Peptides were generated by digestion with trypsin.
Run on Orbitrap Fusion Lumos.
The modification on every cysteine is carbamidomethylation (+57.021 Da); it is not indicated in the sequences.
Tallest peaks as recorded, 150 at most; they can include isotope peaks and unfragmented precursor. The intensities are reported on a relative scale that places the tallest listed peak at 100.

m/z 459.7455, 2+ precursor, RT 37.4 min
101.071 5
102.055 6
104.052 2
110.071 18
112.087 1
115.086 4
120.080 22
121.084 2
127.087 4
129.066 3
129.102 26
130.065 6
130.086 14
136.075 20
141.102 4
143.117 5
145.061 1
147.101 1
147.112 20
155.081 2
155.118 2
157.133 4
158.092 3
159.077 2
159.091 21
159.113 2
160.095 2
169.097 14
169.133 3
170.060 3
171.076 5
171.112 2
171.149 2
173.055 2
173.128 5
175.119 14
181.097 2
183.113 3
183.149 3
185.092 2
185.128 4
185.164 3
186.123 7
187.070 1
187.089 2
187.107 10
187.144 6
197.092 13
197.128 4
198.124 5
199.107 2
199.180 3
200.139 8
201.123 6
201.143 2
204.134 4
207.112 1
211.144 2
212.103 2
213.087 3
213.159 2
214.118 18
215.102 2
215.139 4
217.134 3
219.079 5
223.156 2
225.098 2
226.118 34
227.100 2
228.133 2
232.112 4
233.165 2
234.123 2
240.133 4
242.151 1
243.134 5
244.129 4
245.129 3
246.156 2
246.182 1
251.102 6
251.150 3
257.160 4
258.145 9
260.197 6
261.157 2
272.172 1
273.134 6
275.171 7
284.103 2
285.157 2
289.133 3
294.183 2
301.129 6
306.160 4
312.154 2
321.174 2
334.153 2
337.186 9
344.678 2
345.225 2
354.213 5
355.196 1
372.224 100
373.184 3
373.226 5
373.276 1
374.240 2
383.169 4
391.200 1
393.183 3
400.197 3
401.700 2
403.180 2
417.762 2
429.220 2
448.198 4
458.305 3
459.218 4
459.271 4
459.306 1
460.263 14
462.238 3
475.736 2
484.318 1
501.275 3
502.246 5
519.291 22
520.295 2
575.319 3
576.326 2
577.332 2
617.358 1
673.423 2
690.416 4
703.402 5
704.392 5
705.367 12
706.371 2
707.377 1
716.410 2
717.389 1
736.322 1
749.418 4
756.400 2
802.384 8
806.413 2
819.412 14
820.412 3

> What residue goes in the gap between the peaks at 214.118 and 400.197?
For a gap of 186.079, the match is tryptophan (W), with residue mass 186.079.

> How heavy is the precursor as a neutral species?
M = (m/z − 1.00728) × 2 = 917.476 Da.

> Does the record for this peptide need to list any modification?
No, none.

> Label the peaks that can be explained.
ion	m/z
y1	147.112
y2	275.171
y3	372.224
y4	519.291
y5	705.367
y6	819.412
b2	214.118
b3	400.197
y1-18	129.102
y1-17	130.086
y2-18	257.160
y2-17	258.145
y3-18	354.213
y3-17	355.196
y5-17^2	344.678
y6-17	802.384
y6-17^2	401.700
b2-17	197.092
b3-17	383.169
a2	186.123
internal PQ-28	198.124
internal FP-28	217.134
internal PQ	226.118
internal FP	245.129
internal NW-28	273.134
internal NW	301.129
internal WF-28	306.160
internal WF	334.153
internal FPQ	373.184
internal NWF	448.198
Imm-Q	101.071
Imm-F	120.080
Imm-W	159.091
Imm-F iso1	121.084
Imm-W iso1	160.095
y3 iso1	373.226
y4 iso1	520.295
y5 iso1	706.371
y5 iso2	707.377
y6 iso1	820.412

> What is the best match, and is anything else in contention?
VNWFPQK, probability 0.99

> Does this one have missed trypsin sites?
No.

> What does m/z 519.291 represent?
The peak at m/z 519.291 belongs to y4, i.e. the last 4 residues (FPQK), charge 1+.

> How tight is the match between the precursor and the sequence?
Expected m/z 459.7452; deviation +0.6 ppm.

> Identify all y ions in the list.
y1, y2, y3, y4, y5 and y6.